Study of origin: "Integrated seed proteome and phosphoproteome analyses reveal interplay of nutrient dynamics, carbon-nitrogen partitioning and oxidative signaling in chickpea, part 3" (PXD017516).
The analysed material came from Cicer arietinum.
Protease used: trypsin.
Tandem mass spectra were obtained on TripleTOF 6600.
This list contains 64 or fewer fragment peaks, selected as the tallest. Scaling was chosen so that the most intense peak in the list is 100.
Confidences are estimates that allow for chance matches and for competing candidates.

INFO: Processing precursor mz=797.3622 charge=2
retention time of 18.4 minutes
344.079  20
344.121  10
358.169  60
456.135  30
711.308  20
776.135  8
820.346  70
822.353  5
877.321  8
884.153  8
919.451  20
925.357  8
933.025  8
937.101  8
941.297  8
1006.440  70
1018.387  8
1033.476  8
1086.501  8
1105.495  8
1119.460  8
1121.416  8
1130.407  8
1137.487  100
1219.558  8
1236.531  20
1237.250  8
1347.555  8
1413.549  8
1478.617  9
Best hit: TGAQVMSVSNNDENK - probable
Modifications: none; Elemental formula: C62H104N20O27S; Calculated mass: 1592.7100 Da; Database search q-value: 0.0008; Neutral mass: 1592.710 Da
Peak labels: 1137.487 is y10, 820.346 is y7, 1006.440 is y9, 358.169 is b4, 1236.531 is y11, 344.121 is NND internal, 1119.460 is y10-H2O